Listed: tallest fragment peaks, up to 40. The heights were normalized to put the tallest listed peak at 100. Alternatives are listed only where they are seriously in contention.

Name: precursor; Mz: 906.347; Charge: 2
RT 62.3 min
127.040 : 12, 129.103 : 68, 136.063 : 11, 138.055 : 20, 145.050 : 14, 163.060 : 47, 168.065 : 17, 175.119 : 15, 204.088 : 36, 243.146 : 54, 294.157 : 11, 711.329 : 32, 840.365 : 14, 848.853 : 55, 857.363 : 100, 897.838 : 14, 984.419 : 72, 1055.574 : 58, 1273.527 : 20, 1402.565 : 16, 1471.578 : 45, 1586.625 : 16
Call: KNS[+79.9663]ESSDGSETQFC[+57.0215]R
Probability: 95%
Modifications: phosphorylation on S3 and carbamidomethylation on C14
Share of listed intensity explained: 51%
Bonds covered: 7 of 14
Measured neutral mass: 1810.679 Da
Stretches of unproven order: K1-N2, S5-D7, G8-S9, T11-C14
Fragment matches:
127.040 : 12 "?", 129.103 : 68 "?", 136.063 : 11 "?", 138.055 : 20 "?", 145.050 : 14 "?", 163.060 : 47 "?", 168.065 : 17 "?", 175.119 : 15 "y1+", 204.088 : 36 "?", 243.146 : 54 "b2+", 294.157 : 11 "?", 711.329 : 32 "y5+", 840.365 : 14 "y6+", 848.853 : 55 "?", 857.363 : 100 "precursor-H3PO4++", 897.838 : 14 "precursor-NH3++", 984.419 : 72 "y8+", 1055.574 : 58 "?", 1273.527 : 20 "y11+", 1402.565 : 16 "y12+", 1471.578 : 45 "y13-H3PO4+", 1586.625 : 16 "?"

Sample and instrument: In terms of species, the sample is from Caenorhabditis elegans. Experimental condition: material: whole animals, neuronal proteins labelled by TurboID; genotype: pan-neuronal pkc-1(A160E) gain of function; pan-neuronal TurboID; time: young adult; extract: streptavidin-enriched proteins, phosphopeptides. The peptides result from digestion with trypsin. The instrument was Q Exactive HF, and the fragmentation method was HCD.